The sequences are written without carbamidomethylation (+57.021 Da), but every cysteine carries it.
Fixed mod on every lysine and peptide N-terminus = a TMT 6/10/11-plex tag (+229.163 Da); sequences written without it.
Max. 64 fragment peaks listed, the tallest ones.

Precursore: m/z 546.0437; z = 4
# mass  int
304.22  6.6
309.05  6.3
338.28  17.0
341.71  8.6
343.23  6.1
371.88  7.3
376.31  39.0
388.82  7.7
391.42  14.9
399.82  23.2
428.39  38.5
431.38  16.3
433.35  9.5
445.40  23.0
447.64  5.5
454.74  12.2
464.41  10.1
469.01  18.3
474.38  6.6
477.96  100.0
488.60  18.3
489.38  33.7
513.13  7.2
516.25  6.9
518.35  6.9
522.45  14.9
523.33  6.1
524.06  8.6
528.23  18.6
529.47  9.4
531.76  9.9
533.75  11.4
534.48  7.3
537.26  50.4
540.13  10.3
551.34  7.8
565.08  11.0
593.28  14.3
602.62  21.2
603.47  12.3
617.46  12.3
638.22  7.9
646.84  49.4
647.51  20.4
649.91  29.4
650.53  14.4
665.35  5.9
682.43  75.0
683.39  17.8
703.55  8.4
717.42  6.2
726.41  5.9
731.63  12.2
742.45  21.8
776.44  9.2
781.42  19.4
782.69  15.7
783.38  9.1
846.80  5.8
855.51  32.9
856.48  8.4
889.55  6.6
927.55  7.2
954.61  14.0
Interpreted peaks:
mz,ion
376.31,y1+
489.38,y2+
617.46,y3+
646.84,y9++
703.55,y10++
343.23,b1+
776.44,b4+
889.55,b5+
726.41,b10++
717.42,b10-H2O++
428.39,a2+
Top candidate: ILCCISCNSNIQIK
Conf.: near certain
Calculated mass: 2180.1521 Da | Error: -3.0 ppm | Intensity explained: 20% | Bond coverage: 7 of 13 | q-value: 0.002 | Organism: Homo sapiens | Order taken from the database: L2-C4, S6-N10

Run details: Sample origin: Homo sapiens. Protease for the digest: trypsin. Run on Orbitrap Fusion Lumos, fragmented with CID. Expect fragment mass errors of up to 0.5 m/z.